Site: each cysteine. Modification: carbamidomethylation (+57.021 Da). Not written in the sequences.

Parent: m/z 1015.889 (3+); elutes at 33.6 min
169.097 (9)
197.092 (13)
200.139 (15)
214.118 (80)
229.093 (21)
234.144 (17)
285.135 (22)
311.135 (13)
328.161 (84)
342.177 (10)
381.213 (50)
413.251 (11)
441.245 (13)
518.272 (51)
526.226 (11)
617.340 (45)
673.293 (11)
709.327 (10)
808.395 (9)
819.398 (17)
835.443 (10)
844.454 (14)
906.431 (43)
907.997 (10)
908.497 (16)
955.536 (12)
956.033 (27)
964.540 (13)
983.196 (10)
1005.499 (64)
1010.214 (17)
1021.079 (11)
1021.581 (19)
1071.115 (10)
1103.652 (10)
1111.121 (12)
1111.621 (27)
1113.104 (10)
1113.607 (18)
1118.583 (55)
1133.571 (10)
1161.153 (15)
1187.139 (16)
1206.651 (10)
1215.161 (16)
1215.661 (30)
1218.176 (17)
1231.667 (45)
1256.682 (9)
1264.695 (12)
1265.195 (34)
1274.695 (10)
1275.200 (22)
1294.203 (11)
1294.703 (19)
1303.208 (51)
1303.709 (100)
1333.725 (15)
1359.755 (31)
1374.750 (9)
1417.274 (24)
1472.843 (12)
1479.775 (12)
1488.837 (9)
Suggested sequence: VNNLGNNVTFERSKLKLIVSSDVHFSK
Est. probability: 99%
Chemical formula: C135H221N39O41
Share of listed intensity explained: 82%
Backbone bonds with an ion: 16 of 26
Protein match: Large ribosomal subunit protein eL22 (RpL22, P50887)
Position in protein: 225-251
Protein's organism: Drosophila melanogaster
Observed mass: 3044.645 Da
Peak assignments:
  234.144 y2+ +SK
  381.213 y3+ +F
  518.272 y4+ +H
  617.340 y5+ +V
  819.398 y7+ +SD
  906.431 y8+ +S
  1005.499 y9+ +V
  1118.583 y10+ +I
  1231.667 y11+ +L
  1359.755 y12+ +K
  1472.843 y13+ +L
  1111.121 y19++
  1274.695 y22++ +NNV
  1303.208 y23++ +G
  214.118 b2+ +VN
  328.161 b3+ +N
  441.245 b4+ +L
  907.997 b16++
  964.540 b17++ +L
  1021.079 b18++ +I
  1215.161 b22++
  1264.695 b23++ +V
  1294.203 y23-H2O++
  1294.703 y23-NH3++
  197.092 b2-NH3+
  311.135 b3-NH3+
  709.327 b7-NH3+
  808.395 b8-NH3+
  835.443 b15-NH3++
  955.536 b17-H2O++
  956.033 b17-NH3++
  1206.651 b22-NH3++
  413.251 a4+
  1010.214 prec-NH3+++
  229.093 int(NN)
  285.135 int(HF)
  342.177 int(NNL)
  908.497 b16++ isotope
  1021.581 b18++ isotope
  1111.621 y19++ isotope
  1215.661 b22++ isotope
  1265.195 b23++ isotope
  1275.200 y22++ isotope
  1303.709 y23++ isotope

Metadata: Sample origin: Drosophila melanogaster. Experimental condition: material: ovary; genotype: transgenic Zucchini-TurboID; treatment: bait: Zucchini-TurboID; extract: streptavidin-enriched biotinylated peptides. The protease used was trypsin. Spectra were acquired by HCD fragmentation; the instrument was Orbitrap Eclipse.